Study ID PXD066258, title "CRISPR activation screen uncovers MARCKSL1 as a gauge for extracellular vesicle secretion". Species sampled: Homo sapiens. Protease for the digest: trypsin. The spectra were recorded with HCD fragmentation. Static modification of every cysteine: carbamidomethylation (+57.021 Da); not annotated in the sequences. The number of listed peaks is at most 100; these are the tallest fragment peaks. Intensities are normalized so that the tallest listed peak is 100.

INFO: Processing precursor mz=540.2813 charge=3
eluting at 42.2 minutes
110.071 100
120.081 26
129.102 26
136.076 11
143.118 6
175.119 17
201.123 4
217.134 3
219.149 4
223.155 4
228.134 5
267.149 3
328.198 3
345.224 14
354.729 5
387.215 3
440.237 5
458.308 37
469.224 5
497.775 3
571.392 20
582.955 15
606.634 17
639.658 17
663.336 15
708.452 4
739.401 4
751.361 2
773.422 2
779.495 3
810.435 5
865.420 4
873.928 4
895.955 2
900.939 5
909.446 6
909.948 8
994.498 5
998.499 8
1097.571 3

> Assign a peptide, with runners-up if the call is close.
GAVFFVGMALWGAHR (confidence 99%)

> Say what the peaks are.
110.07 → H immonium
120.08 → F immonium
175.12 → y1
228.13 → b3
440.24 → y4
739.40 → y6
810.44 → y7
998.50 → y9
1097.57 → y10

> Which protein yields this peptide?
Tuberin (TSC2, P49815), residues 294 to 308.

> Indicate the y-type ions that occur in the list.
y1, y4, y6, y7, y9 and y10.

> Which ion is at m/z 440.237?
m/z 440.237 is due to y4, that is, the last 4 residues (GAHR), charge 1+.